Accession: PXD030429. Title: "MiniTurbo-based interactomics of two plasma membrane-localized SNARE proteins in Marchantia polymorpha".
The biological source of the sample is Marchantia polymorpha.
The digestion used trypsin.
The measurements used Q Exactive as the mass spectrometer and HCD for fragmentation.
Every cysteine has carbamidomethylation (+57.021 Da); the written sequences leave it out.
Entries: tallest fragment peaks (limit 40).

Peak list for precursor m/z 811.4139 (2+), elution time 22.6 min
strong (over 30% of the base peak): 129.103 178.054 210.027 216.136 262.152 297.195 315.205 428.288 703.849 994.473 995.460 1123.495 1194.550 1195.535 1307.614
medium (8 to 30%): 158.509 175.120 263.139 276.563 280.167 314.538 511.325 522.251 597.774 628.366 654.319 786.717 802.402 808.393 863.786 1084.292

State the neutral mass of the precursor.
1620.813 Da = 2 × (m/z − 1.00728).

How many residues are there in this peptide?
Residues: 15.

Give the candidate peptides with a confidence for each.
SKVIAEGEGTKMESR
Estimated probability: 99%

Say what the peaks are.
y1 = 175.120 | y2 = 262.152 | y7 = 808.393 | y9 = 994.473 | y10 = 1123.495 | y11 = 1194.550 | y11++ = 597.774 | y12 = 1307.614 | y12++ = 654.319 | y13++ = 703.849 | b2 = 216.136 | b3 = 315.205 | b4 = 428.288 | b6 = 628.366 | b3-H2O = 297.195 | precursor-H2O++ = 802.402

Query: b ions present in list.
b2, b3, b4 and b6.

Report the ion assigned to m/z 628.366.
It is b6 at m/z 628.366: the first 6 residues (SKVIAE), charge 1+.

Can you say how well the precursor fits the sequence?
Computed m/z 811.4143, giving -0.5 ppm error.